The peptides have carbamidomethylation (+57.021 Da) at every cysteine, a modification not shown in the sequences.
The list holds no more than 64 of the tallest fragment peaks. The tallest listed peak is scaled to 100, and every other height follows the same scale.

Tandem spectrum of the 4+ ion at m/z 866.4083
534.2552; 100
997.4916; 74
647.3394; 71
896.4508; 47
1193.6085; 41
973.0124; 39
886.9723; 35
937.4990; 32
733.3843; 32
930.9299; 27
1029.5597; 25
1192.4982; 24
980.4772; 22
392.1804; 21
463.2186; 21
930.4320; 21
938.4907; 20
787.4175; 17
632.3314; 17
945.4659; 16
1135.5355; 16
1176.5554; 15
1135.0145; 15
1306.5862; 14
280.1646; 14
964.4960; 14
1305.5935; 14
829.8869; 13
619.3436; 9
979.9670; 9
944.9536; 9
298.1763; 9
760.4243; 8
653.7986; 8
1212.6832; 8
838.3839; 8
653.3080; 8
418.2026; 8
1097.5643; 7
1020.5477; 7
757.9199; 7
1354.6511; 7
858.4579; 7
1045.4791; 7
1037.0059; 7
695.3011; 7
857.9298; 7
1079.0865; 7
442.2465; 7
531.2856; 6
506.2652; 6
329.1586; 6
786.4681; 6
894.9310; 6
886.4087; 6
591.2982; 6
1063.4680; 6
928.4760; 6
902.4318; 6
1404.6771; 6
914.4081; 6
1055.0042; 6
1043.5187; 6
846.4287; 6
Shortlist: none found
Observed mass: 3461.604 Da

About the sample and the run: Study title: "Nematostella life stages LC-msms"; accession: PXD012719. The sample analysed here came from Nematostella vectensis. The protease used was trypsin. Mass spectrometer Q Exactive, fragmentation HCD.